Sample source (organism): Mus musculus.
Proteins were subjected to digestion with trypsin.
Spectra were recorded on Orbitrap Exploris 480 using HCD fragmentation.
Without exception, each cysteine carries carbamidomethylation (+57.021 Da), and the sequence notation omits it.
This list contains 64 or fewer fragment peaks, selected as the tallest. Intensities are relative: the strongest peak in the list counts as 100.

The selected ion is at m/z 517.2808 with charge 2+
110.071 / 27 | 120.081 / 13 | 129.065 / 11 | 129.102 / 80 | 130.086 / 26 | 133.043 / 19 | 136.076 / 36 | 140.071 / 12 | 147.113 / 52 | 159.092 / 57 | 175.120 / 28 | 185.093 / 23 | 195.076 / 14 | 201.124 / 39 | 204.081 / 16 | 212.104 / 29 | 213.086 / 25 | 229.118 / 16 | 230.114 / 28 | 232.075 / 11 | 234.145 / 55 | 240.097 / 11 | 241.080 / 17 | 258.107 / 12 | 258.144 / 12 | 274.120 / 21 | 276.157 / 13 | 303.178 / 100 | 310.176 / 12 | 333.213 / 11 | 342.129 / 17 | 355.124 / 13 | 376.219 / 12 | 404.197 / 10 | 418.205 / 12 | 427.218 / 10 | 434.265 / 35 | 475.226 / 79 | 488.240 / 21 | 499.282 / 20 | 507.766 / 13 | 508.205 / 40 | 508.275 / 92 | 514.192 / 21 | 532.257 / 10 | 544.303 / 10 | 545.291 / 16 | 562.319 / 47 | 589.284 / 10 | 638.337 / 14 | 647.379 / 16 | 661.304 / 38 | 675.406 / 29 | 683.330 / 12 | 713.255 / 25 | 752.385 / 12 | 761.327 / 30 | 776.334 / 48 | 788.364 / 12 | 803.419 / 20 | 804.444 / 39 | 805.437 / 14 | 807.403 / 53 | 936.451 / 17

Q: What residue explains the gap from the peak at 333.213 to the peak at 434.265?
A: That is a gap of 101.052, so it matches threonine (T) (residue mass 101.048).

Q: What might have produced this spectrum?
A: QTEIQTVSK (99%)

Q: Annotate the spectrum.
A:
- 129.102: y1-H2O
- 130.086: y1-NH3
- 147.113: y1
- 212.104: b2-H2O
- 213.086: b2-NH3
- 230.114: b2
- 234.145: y2
- 333.213: y3
- 342.129: b3-NH3
- 434.265: y4
- 508.275: p-H2O²⁺
- 544.303: y5-H2O
- 545.291: y5-NH3
- 562.319: y5
- 675.406: y6
- 683.330: b6-H2O
- 804.444: y7

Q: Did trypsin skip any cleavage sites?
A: Missed sites: 0.